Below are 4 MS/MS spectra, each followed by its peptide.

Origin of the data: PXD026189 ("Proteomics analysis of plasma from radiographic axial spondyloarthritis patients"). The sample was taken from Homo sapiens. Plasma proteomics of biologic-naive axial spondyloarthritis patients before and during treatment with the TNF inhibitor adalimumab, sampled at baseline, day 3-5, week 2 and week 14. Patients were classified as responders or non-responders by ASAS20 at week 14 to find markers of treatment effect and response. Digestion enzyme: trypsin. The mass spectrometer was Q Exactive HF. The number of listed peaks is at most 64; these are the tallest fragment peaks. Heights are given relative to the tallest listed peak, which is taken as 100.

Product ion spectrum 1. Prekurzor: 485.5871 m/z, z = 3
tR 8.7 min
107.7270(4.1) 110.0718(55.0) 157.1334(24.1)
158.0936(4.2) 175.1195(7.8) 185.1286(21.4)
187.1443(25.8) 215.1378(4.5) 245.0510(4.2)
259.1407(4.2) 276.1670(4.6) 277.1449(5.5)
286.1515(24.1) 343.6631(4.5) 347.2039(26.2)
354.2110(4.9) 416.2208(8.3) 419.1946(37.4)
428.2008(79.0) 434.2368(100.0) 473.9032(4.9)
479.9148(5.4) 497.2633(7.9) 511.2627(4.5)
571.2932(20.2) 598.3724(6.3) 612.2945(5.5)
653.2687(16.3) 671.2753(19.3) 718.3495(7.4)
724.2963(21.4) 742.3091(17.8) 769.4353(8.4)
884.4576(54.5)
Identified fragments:
ion	m/z
y1 +R	175.1195
y2 +T	276.1670
y3 +A	347.2039
y4 +S	434.2368
y5 +H	571.2932
y5²⁺	286.1515
y6²⁺ +D	343.6631
b2 +TL	215.1378
b5 +RVQ	598.3724
b7 +GN	769.4353
b8 +D	884.4576
b9²⁺ +H	511.2627
y1-NH3	158.0936
y2-NH3	259.1407
y4-H2O	416.2208
y5-H2O²⁺	277.1449
y11-NH3²⁺	612.2945
b3-NH3	354.2110
a2	187.1443
prec-NH3³⁺	479.9148
H immonium	110.0718
Putative peptide: TLRVQGNDHSATR - confident, 99%

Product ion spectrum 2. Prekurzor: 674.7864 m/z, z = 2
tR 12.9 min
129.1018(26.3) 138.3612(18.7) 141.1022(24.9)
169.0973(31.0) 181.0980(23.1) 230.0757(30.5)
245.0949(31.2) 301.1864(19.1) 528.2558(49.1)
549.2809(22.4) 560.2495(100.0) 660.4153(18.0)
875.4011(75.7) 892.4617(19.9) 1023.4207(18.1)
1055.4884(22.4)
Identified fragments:
ion	m/z
y4	549.2809
y6 +YY	875.4011
y8²⁺ +PM(ox)	560.2495
b2 +DN	230.0757
y1-H2O	129.1018
y8-CH4SO²⁺	528.2558
internal PM(ox)	245.0949
Putative peptide: DNPM(ox)YYC(cam)NKK - probable, 90%

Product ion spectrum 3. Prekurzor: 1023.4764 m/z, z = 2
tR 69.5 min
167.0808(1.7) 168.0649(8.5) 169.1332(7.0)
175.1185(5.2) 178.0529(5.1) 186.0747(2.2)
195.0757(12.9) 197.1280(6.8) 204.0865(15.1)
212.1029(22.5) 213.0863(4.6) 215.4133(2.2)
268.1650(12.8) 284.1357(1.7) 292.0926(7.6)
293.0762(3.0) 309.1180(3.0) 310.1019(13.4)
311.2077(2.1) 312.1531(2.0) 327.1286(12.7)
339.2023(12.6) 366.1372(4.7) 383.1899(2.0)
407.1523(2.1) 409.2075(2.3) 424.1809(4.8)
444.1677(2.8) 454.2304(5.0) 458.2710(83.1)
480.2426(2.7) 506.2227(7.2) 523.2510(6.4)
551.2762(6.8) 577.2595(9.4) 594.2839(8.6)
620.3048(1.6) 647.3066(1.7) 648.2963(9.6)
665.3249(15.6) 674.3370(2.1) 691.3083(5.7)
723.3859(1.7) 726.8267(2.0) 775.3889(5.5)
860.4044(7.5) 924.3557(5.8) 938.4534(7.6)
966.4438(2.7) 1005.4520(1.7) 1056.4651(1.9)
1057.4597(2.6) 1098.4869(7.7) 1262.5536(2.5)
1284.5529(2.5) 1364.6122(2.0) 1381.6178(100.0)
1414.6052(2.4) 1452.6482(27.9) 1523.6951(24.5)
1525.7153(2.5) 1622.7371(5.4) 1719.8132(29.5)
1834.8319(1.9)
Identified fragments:
ion	m/z
y1 +R	175.1185
y4 +PSV	458.2710
y6 +TD	674.3370
y7 +T	775.3889
y8 +Y	938.4534
y9 +C(cam)	1098.4869
y10 +W	1284.5529
y11 +P	1381.6178
y11²⁺	691.3083
y12 +A	1452.6482
y12²⁺	726.8267
y13 +A	1523.6951
y14 +V	1622.7371
y15 +P	1719.8132
y15²⁺	860.4044
y16 +D	1834.8319
y17²⁺ +P	966.4438
b2 +NP	212.1029
b3 +D	327.1286
b4 +P	424.1809
b5 +V	523.2510
b6 +A	594.2839
b7 +A	665.3249
y11-NH3	1364.6122
b2-NH3	195.0757
b3-H2O	309.1180
b3-NH3	310.1019
b4-NH3	407.1523
b5-NH3	506.2227
b6-NH3	577.2595
b7-H2O	647.3066
b7-NH3	648.2963
internal PV-CO	169.1332
internal PV	197.1280
internal PD	213.0863
internal PVA	268.1650
internal PW	284.1357
internal DPV	312.1531
internal PVAA	339.2023
internal DPVA	383.1899
internal PDPV	409.2075
internal PWC(cam)	444.1677
internal PDPVA	480.2426
internal PDPVAA	551.2762
Putative peptide: NPDPVAAPWC(cam)YTTDPSVR - confident, 99%

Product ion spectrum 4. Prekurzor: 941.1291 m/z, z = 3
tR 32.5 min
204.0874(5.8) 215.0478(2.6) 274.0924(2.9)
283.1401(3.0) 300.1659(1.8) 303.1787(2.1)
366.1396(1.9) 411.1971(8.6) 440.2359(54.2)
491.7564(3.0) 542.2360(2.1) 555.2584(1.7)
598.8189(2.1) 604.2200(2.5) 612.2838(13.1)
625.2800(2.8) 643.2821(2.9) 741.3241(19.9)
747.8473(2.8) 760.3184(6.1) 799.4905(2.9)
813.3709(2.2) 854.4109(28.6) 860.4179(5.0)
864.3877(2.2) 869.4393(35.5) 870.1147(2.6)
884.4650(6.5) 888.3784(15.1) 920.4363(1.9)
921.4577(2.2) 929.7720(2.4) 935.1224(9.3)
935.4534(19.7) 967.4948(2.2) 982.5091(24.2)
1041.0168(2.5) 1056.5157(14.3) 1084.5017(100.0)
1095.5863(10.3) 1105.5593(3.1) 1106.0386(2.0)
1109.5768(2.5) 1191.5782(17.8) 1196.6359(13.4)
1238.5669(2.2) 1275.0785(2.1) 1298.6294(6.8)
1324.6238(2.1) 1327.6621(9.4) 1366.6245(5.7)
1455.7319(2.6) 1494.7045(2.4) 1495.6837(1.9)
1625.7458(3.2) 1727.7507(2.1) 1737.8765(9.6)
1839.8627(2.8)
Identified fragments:
ion	m/z
y3 +GAR	303.1787
y4 +H	440.2359
y5 +D	555.2584
y6 +G	612.2838
y7 +E	741.3241
y8 +I	854.4109
y9 +K	982.5091
y9²⁺	491.7564
y10 +L	1095.5863
y11 +T	1196.6359
y11²⁺	598.8189
y12 +M	1327.6621
y13 +Q	1455.7319
y16 +PGQ	1737.8765
y16²⁺	869.4393
y18²⁺ +PV	967.4948
y20²⁺ +RQ	1109.5768
b6	604.2200
b7 +R	760.3184
b8 +Q	888.3784
b10 +PV	1084.5017
b12 +PG	1238.5669
b13 +Q	1366.6245
b14 +Q	1494.7045
b14²⁺	747.8473
b15 +M	1625.7458
b15²⁺	813.3709
b17 +TL	1839.8627
b17²⁺	920.4363
b19²⁺ +KI	1041.0168
b20²⁺ +E	1105.5593
b22²⁺ +GD	1191.5782
y16-H2O²⁺	860.4179
prec-H2O³⁺	935.1224
prec-NH3³⁺	935.4534
internal PGQ	283.1401
internal PGQQ	411.1971
internal PGQQM	542.2360
internal PGQQMT	643.2821
Putative peptide: SGQSEDRQPVPGQQMTLKIEGDHGAR - confident, 99%